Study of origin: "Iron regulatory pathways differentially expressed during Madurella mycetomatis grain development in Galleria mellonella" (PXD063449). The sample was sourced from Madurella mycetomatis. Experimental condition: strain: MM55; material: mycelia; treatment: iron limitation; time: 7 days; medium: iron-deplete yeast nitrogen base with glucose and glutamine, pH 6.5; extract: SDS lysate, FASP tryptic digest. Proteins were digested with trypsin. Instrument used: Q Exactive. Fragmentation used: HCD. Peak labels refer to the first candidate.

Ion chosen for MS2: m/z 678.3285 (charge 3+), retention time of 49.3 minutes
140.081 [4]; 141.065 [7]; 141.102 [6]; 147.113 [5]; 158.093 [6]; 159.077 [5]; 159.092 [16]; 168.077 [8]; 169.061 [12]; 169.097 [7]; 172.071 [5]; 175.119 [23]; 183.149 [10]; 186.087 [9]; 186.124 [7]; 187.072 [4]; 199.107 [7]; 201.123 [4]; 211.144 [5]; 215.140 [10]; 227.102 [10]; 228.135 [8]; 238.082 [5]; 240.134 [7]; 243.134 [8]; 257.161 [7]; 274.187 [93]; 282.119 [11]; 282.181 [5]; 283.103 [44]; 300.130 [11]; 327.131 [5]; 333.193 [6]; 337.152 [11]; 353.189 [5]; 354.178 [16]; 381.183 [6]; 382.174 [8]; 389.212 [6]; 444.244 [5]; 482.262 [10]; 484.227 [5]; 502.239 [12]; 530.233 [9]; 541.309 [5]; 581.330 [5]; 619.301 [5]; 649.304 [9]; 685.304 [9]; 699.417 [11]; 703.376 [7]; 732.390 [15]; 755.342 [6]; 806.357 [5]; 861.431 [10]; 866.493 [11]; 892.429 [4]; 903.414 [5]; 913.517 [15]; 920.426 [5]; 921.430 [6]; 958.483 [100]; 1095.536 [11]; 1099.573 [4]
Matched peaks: y1 (175.12), y2 (274.19), y3 (389.21), y5 (619.30), y6 (732.39), y7 (861.43), y8 (958.48), y9 (1095.54), b2 (186.09), b3 (300.13), y2-NH3 (257.16), b2-H2O (168.08), b2-NH3 (169.06), b3-H2O (282.12), b3-NH3 (283.10), b4-H2O (381.18), b4-NH3 (382.17), b9-H2O (920.43), a2 (158.09), internal-GT-H2O (141.07), internal-GT (159.08), internal-GN (172.07), internal-PE-CO (199.11), internal-LT (215.14), internal-PE (227.10), internal-EL (243.13), internal-PELTED (685.30)
Suggested sequence: QGNVFGTSFHPELTEDVR
Confidence in the match: confident
Modifications: none; Molecular formula: C89H133N25O30; Calculated mass: 2031.9650 Da; Precursor mass error: -0.7 ppm; Bonds covered: 10 of 17; Protein match: glutaminase (MMYC01_203933, A0A175WC09); Species: Madurella mycetomatis; Precursor neutral mass: 2031.964 Da; Order not shown by the fragments: Q1-G2, V4-F9, T14-E15